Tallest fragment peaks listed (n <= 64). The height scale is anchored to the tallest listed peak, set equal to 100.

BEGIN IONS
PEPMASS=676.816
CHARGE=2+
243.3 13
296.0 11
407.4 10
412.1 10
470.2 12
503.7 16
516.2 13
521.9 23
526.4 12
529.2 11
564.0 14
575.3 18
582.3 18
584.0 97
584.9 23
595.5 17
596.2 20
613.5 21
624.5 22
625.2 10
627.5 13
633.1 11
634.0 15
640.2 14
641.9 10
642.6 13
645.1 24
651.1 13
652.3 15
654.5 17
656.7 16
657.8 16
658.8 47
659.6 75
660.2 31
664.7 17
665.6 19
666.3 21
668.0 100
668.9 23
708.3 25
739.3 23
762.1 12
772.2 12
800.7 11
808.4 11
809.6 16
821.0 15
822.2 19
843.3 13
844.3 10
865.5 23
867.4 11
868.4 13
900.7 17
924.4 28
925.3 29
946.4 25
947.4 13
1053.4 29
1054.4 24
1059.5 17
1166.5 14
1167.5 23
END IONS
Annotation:
516.2	b5
584.0	y10++
645.1	b6
668.0	precursor-H2O++
708.3	y6
924.4	y8
946.4	b9
947.4	b9 M+1
1053.4	y9
1054.4	y9 M+1
1059.5	b10
1166.5	y10
Match: SVLESEDADLM[Oxidation]K
Confidence: 99%
Competing matches: -
Modifications: oxidation on M11 | Elemental formula: C55H93N13O24S | Calculated monoisotopic mass: 1351.6177 Da | Bond coverage: 7 of 11 | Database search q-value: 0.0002 | Protein's organism: Ceratopteris richardii | Precursor neutral mass: 1351.617 Da | Order not shown by the fragments: S1-V2, D7-D9, M11-K12

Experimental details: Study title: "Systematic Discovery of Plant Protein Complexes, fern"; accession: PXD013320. The sample was taken from Ceratopteris richardii. Digestion was done with trypsin. The mass spectrometer was Orbitrap Fusion. Expect fragment mass errors of up to 0.5 m/z.